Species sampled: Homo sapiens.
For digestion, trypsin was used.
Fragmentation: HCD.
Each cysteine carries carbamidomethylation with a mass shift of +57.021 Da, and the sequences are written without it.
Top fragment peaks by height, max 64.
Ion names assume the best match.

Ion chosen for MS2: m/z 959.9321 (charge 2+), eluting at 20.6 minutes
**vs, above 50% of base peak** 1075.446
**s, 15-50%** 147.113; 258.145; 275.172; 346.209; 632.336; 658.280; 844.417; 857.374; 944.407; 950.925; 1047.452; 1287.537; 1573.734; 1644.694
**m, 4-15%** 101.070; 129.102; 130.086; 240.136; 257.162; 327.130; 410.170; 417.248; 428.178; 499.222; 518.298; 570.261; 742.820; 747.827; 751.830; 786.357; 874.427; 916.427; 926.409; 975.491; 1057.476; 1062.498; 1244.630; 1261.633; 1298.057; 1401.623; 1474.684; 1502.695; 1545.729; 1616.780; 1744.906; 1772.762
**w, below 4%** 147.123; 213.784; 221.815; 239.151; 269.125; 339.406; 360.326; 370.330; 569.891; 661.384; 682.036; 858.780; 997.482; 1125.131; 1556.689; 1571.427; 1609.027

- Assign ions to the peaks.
  y1 = 147.113 | y2 = 275.172 | y3 = 346.209 | y4 = 417.248 | y5 = 518.298 | y6 = 632.336 | y8 = 844.417 | y10 = 1062.498 | b5 = 658.280 | b7 = 857.374 | b8 = 944.407 | b9 = 1075.446 | b11 = 1287.537 | b15 = 1644.694 | b16 = 1772.762 | y1-H2O = 129.102 | y1-NH3 = 130.086 | y2-H2O = 257.162 | y2-NH3 = 258.145 | b8-H2O = 926.409 | b13-H2O 2+ = 742.820 | a9 = 1047.452 | parent-H2O 2+ = 950.925 | int. PDN = 327.130 | int. PDNT = 428.178 | immonium Q = 101.070

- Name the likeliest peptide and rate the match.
  [+42.0106]-ERNTDQASMPDNTAAQK
Confidence: 0.99

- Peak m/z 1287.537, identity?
  That's b11 at m/z 1287.537, in other words the first 11 residues (ERNTDQASMPD), charge 1+.

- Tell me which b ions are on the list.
  b5, b7, b8, b9, b11, b15 and b16.

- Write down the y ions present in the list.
  y1, y2, y3, y4, y5, y6, y8 and y10.

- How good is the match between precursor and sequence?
  The m/z calculates to 959.9316, so the error is +0.5 ppm.